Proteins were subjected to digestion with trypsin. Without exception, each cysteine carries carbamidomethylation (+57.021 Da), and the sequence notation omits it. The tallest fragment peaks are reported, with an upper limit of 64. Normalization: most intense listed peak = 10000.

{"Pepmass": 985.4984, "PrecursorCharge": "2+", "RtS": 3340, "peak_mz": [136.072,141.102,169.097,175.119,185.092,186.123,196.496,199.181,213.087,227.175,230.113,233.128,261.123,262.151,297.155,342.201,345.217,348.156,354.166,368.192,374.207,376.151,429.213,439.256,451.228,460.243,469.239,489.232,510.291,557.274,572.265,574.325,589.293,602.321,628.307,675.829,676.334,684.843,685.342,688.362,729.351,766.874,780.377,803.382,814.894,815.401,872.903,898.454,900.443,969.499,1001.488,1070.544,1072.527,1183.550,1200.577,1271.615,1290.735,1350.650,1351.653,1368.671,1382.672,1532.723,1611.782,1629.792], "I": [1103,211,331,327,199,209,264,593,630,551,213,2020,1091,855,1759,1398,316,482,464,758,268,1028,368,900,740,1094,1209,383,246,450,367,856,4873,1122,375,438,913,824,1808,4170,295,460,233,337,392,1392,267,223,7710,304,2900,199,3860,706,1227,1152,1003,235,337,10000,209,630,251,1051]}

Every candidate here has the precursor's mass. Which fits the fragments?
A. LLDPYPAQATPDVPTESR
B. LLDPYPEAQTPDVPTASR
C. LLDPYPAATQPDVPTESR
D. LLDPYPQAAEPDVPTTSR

A, that is, LLDPYPAQATPDVPTESR.

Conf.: 99%
Identified fragments:
ion	m/z
internal-PA-CO	141.102
internal-PA	169.097
y1	175.119
internal-DP-CO	185.092
a2	199.181
internal-DP	213.087
b2	227.175
internal-PY-CO	233.128
internal-PY	261.123
y2	262.151
internal-PAQ	297.155
b3	342.201
internal-PAQA	368.192
internal-DPY	376.151
internal-PYPA	429.213
b4	439.256
internal-PAQAT	469.239
internal-LDPY	489.232
internal-PYPAQ	557.274
y5-NH3	572.265
a5	574.325
y5	589.293
b5	602.321
internal-PYPAQA	628.307
y13-H2O^2	675.829
y13-NH3^2	676.334
y13^2	684.843
y6	688.362
y7	803.382
y15^2	814.894
b8	898.454
y8	900.443
b9	969.499
y9	1001.488
b10	1070.544
y10	1072.527
y11-NH3	1183.550
y11	1200.577
y12	1271.615
y13-H2O	1350.650
y13-NH3	1351.653
y13	1368.671
y15-NH3	1611.782